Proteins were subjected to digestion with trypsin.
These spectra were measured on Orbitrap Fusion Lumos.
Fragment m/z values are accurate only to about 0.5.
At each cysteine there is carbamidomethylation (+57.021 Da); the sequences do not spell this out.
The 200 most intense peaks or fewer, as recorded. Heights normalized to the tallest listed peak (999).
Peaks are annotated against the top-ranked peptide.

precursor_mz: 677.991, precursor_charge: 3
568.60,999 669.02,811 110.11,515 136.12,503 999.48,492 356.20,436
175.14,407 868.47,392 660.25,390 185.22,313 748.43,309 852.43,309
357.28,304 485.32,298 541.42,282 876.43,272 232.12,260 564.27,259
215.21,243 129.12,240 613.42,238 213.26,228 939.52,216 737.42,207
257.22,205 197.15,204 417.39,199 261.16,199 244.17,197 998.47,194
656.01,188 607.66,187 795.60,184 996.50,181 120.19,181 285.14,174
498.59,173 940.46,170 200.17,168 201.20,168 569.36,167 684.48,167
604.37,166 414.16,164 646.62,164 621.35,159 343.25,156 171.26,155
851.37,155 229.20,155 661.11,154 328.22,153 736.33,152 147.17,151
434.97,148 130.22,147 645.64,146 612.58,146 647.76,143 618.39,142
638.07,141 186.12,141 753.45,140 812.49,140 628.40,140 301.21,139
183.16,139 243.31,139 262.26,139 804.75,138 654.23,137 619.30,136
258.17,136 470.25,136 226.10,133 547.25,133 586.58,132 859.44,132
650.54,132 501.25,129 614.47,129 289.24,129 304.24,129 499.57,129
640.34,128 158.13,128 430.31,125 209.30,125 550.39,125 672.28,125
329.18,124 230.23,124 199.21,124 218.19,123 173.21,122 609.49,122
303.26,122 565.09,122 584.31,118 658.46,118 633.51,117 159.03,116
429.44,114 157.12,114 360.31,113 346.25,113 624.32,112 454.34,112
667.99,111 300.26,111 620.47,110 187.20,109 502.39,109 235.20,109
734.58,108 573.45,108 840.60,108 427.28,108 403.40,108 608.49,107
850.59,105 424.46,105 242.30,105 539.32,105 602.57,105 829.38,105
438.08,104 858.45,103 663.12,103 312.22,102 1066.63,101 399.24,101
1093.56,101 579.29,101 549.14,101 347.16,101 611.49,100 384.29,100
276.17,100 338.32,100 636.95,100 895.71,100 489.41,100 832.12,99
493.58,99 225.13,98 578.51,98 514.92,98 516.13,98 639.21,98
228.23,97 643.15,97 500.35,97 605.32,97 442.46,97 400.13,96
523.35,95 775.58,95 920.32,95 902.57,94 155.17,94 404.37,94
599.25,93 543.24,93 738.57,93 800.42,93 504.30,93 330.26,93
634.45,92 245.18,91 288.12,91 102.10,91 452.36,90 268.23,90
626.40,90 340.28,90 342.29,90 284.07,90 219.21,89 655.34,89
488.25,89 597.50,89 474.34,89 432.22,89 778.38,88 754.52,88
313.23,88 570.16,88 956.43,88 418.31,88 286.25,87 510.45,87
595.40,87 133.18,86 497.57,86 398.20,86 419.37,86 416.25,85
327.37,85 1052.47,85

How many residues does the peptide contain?
Residues: 18.

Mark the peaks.
- y1 +R, 175.14
- y2 +E, 304.24
- y4 +M[Oxidation]I, 564.27
- y6 +AL, 748.43
- y7 +Q, 876.43
- y9 +GC, 1093.56
- y11++ +DA, 640.34
- b4, 454.34
- b5 +S, 541.42
- b7 +PD, 753.45
- b8 +D, 868.47
- b9 +A, 939.52
- b10 +G, 996.50
- b5-H2O, 523.35
- a1, 129.12
- y9++ or y4-NH3, 547.25
- y4 13C, 565.09
- b7 13C, 754.52

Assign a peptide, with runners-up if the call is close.
RPSLSPDDAGCQALM[Oxidation]IER
Match probability: 0.99
Lower-ranked matches: none found